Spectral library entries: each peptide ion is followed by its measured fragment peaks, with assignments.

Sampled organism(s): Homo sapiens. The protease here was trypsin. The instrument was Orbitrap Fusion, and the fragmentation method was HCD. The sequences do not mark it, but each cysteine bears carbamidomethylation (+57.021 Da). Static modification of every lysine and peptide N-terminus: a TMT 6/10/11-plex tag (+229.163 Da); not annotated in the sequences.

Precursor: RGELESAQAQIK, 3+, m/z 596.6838
101.07 10 Imm-Q
102.05 6 Imm-E
110.07 32
173.45 7
173.46 38
175.12 11
200.10 7 internal AQ
230.17 30 cleaved tag
248.18 21
300.21 6
340.70 5
358.23 9
376.28 100 y1
407.73 20 b5++
451.25 9 b6++
472.78 18
475.34 9
486.77 20 b7++
489.36 66 y2
495.28 14
495.60 9
507.29 14
516.29 9
526.32 7
536.80 26
542.81 7
550.80 64 b8++
562.38 16
563.84 42
564.34 57
567.31 20
572.32 7
585.34 6
586.32 27 b9++
590.68 6 p-H2O+++
591.01 46 p-NH3+++
594.83 9
600.39 12 y3-NH3
617.42 33 y3
635.84 17
649.39 13
650.34 31 b10++
671.36 13
680.39 19
687.46 48
688.46 54 y4
694.41 22
699.87 7
758.50 12
779.50 8
797.43 6 b5-NH3
798.41 8
798.91 9
807.49 34
808.95 5
814.46 9 b5
816.45 11
816.97 11
845.53 19
901.49 7 b6
944.54 12 a7
972.53 23 b7
1100.59 12 b8
1171.62 10 b9
Probability correct: 99%

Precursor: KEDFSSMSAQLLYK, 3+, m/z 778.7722
110.07 12
120.08 13 Imm-F
136.08 16 Imm-Y
149.53 21
149.54 41
149.54 49
149.55 86
149.56 37
149.56 21
149.57 18
149.58 11
173.46 64
175.12 14
230.17 63 cleaved tag
248.18 39
376.28 85 y1
416.25 52 b3++
420.59 14
489.36 20
489.79 12 b4++
539.34 96 y2
576.39 13
576.82 30 b6++
588.65 12
612.66 16
618.40 14
628.34 20
642.34 27 b7++
646.01 12
646.34 21
648.35 17
652.42 86 y3
663.68 20
669.68 34
676.85 23 b8-H2O++
677.44 22
685.86 62 b8++
707.38 16
712.37 22 b9-H2O++
721.37 49 b9++
728.44 13
729.89 23
754.12 11
758.45 18
760.36 16
765.51 57 y4
771.41 36
772.78 13
773.10 50 p-NH3+++
785.40 100 b10++
792.47 15
841.94 49 b11++
850.46 13
879.50 53
893.57 32 y5
898.49 24 b12++
964.60 14 y6
1004.03 17
1051.64 17 y7
1081.08 14
1088.59 13
1089.09 36
1442.74 12
1929.19 16
Probability correct: 99%

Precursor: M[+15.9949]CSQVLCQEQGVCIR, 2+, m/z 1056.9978
113.89 3
113.94 3
138.05 1
173.46 5
175.12 3 y1
204.09 1
230.17 5 cleaved tag
248.18 2
285.21 1
313.21 2
377.21 2 b1
431.21 2 y3-NH3
448.23 2 y3
473.24 1 b2-CH4SO
560.27 1 b3-CH4SO
604.32 2 y5
660.33 1
688.33 4 b4-CH4SO
732.38 4 y6
752.33 2 b4
759.41 1
787.40 5 b5-CH4SO
851.40 2 b5
861.42 1 y7
900.48 4 b6-CH4SO
964.48 2 b6
966.49 8
973.47 1
979.49 3
982.47 7
989.48 2 y8
1015.99 2
1016.49 7
1024.50 5
1025.00 100 p-CH4SO++
1048.49 1 p-NH3++
1049.49 2
1060.51 2 b7-CH4SO
1149.51 5 y9
1188.57 1 b8-CH4SO
1262.60 7 y10
1317.62 2 b9-CH4SO
1361.67 4 y11
1445.67 1 b10-CH4SO
1489.73 2 y12
1502.70 1 b11-CH4SO
1576.76 3 y13
1601.76 1 b12-CH4SO
1736.79 4 y14
1819.83 2
1890.87 2
1891.86 4
1957.85 1
Probability correct: 99%

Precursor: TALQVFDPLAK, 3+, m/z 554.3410
101.07 7 Imm-Q
110.07 4
115.09 3
120.08 48 Imm-F
133.09 13
136.08 4
173.45 8
173.46 52
177.11 7
183.11 3
183.15 19 internal PL-CO
185.09 4 internal DP-CO
211.14 10 internal PL
213.09 4 internal DP
219.15 3
226.12 4
230.17 20 cleaved tag
263.10 8 internal FD
322.20 9
326.17 4 internal DPL
329.23 32 y4++
331.22 6 b1
351.73 3
362.17 4 internal VFD
376.28 54 y1
402.25 21 b2
446.31 3
447.31 79 y2
465.79 19
473.33 6
476.83 3
487.35 3 a3
489.36 7
491.30 4
514.31 5
515.34 35 b3
532.36 7
560.40 34 y3
571.86 3
572.37 4
573.85 4
576.39 4
583.89 8
587.85 13
604.39 3
615.40 6 a4
619.41 6
643.40 100 b4
657.45 85 y4
673.91 5
684.94 5
697.45 3
700.41 4
714.47 5 a5
725.44 4 b5-NH3
726.72 4
742.47 47 b5
749.47 4
772.48 26 y5
828.50 4
839.56 4
889.53 9 b6
919.54 6 y6
1004.56 50 b7
Probability correct: 99%